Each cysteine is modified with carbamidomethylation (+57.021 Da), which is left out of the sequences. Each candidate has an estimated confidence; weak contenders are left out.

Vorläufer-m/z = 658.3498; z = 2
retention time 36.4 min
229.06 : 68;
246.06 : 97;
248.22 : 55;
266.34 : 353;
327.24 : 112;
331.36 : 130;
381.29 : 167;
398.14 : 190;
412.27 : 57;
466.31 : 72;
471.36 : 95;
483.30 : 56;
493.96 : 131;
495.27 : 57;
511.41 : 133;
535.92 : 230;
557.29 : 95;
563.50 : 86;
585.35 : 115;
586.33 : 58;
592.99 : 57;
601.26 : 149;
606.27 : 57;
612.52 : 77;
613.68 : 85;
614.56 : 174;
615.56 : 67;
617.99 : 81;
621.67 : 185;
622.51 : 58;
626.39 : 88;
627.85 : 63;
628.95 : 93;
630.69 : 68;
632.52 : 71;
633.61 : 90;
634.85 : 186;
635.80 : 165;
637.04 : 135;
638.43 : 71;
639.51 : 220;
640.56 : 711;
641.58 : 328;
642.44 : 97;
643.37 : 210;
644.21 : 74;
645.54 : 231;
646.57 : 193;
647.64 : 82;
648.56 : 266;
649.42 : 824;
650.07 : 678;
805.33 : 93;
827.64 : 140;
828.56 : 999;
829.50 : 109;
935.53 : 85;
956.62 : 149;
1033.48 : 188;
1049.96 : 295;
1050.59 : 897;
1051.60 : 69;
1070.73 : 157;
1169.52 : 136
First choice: NMNK[+6.0201]PCALDLK[+6.0201] 0.99
Formula: C42[13C]12H94N16O17S2
Theoretical neutral mass: 1314.6827 Da
Backbone bonds with an ion: 4 of 10
Observed mass: 1314.685 Da
Labelled peaks:
229.06 → b2-NH3
246.06 → b2
248.22 → y2-H2O
266.34 → y2
381.29 → y3
466.31 → a4
535.92 → y9^2
649.42 → p-H2O^2
935.53 → b8
956.62 → y8
1033.48 → b9-NH3
1050.59 → b9
1051.60 → b9+i
1070.73 → y9

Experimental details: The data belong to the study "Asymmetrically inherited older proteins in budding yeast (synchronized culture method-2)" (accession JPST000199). The specimen is from Saccharomyces cerevisiae. Recorded for this sample: run type: fraction series; material: mother cells; time: one synchronized cell cycle from virgin G1 cells; fraction: 19. The sample was digested using trypsin. Source instrument: LTQ Orbitrap. Fragment m/z values are accurate only to about 0.5.